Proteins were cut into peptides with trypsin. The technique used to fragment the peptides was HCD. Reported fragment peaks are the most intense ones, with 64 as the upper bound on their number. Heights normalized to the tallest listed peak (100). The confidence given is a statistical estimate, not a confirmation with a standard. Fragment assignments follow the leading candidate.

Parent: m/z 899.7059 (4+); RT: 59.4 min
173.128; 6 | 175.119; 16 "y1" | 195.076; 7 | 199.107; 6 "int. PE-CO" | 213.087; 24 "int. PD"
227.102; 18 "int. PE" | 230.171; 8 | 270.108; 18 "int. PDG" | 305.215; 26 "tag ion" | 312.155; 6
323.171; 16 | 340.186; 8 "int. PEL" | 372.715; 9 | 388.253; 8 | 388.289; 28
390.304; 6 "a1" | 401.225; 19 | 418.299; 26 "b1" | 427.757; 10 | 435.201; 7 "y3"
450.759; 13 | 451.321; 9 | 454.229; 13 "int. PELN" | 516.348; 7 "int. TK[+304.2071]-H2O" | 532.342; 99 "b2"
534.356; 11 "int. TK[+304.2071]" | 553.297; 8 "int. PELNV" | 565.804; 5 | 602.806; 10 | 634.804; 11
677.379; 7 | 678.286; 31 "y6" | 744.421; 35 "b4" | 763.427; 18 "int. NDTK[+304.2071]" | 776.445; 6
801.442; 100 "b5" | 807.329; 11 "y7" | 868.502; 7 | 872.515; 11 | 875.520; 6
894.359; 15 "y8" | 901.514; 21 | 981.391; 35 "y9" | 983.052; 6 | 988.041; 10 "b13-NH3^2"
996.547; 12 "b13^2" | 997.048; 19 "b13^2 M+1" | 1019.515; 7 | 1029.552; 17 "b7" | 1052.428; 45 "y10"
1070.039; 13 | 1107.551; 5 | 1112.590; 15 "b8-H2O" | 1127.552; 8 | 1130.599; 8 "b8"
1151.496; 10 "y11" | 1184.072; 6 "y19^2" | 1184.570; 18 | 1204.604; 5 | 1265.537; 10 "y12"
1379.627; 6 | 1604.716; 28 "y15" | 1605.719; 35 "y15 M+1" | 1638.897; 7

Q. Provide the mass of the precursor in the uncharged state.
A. The m/z less the proton mass (1.00728), all multiplied by 4, is 3594.794 Da.

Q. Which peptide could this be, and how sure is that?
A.
1) [+304.2071]-LNPDGVETVNDTK[+304.2071]PELNVASSEGGEMER | 99%

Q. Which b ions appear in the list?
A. b1, b2, b4, b5, b7, b8 and b13.

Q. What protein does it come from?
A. Microtubule-actin cross-linking factor 1, isoforms 6/7 (MACF1, O94854), residues 772 to 799.

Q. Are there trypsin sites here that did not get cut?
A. Zero missed sites.

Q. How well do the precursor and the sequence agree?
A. The error is -0.7 ppm, given a calculated m/z of 899.7065.